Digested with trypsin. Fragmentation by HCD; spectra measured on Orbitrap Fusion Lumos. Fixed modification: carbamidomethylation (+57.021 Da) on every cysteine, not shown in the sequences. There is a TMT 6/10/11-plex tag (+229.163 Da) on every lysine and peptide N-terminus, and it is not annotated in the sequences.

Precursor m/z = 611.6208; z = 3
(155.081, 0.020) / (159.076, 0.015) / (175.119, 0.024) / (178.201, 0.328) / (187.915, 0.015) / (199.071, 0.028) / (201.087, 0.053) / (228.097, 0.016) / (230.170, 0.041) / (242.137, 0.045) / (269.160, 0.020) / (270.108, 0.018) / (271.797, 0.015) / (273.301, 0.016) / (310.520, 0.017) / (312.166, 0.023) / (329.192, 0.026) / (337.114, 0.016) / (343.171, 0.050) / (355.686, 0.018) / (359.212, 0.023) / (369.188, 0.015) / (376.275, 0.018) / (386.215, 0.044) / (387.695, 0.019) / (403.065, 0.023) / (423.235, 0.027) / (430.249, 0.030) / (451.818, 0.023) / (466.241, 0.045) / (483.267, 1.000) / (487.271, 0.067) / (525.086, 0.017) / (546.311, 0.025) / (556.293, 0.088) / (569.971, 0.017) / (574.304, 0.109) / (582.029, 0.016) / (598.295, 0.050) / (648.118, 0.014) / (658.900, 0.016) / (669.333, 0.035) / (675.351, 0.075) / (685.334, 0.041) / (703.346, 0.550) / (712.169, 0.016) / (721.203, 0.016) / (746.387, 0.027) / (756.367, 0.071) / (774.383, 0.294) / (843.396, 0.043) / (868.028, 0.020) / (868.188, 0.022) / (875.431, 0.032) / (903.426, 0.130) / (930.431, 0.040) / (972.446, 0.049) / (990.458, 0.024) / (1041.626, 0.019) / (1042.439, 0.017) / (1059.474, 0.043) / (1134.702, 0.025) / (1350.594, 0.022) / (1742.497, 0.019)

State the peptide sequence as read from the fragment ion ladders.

Precursor m/z 611.6208, charge 3+, neutral mass 1831.841 Da.

y series, read from the C-terminus, beginning at water plus a proton (19.018):
y1 175.119: +156.101 = R
y3 329.192: +154.073 = a mass that would fit G + P
y4 386.215: +57.023 = G
y5 483.267: +97.052 = P
y6 598.295: +115.028 = D
y7 669.333: +71.038 = A
y8 756.367: +87.034 = S
y9 843.396: +87.029 = S
y10 930.431: +87.035 = S
y11 1059.474: +129.043 = E
End of the y ladder to MH+: 773.37 = an unread stretch

The b-ion series, read from the N-terminus, with a start of 1.007 (one proton):
b1 359.212: +358.205 = E with the terminal +229.16
b2 430.249: +71.037 = A
b3 487.271: +57.022 = G
b4 574.304: +87.033 = S
b5 703.346: +129.042 = E
b6 774.383: +71.037 = A
b7 903.426: +129.043 = E
b8 990.458: +87.032 = S
b? 1350.594: +360.136 = an unread stretch

Sequence with mass gaps: EAGSEAESSSADPG<154.073>R.

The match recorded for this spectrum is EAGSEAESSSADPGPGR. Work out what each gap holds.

154.073 Da is PG, whose residues add up to 154.074.
Whole peptide: calculated 1831.839 Da, measured 1831.841.

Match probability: 99%
Fragment assignments: internal PG 155.081, internal SA 159.076, y1+ 175.119, internal EA 201.087, intact tag 230.170, y5++ 242.137, internal DPG 270.108, y3-NH3+ 312.166, y3+ 329.192, b1+ 359.212, y4-NH3+ 369.188, y4+ 386.215, b2+ 430.249, y5-NH3+ 466.241, y5+ 483.267, b3+ 487.271, a4+ 546.311, b4-H2O+ 556.293, b4+ 574.304, y6+ 598.295, y7+ 669.333, a5+ 675.351, b5-H2O+ 685.334, b5+ 703.346, a6+ 746.387, y8+ 756.367, b6+ 774.383, y9+ 843.396, a7+ 875.431, b7+ 903.426, y10+ 930.431, b8-H2O+ 972.446, b8+ 990.458, y11-NH3+ 1042.439, y11+ 1059.474, b12+ 1350.594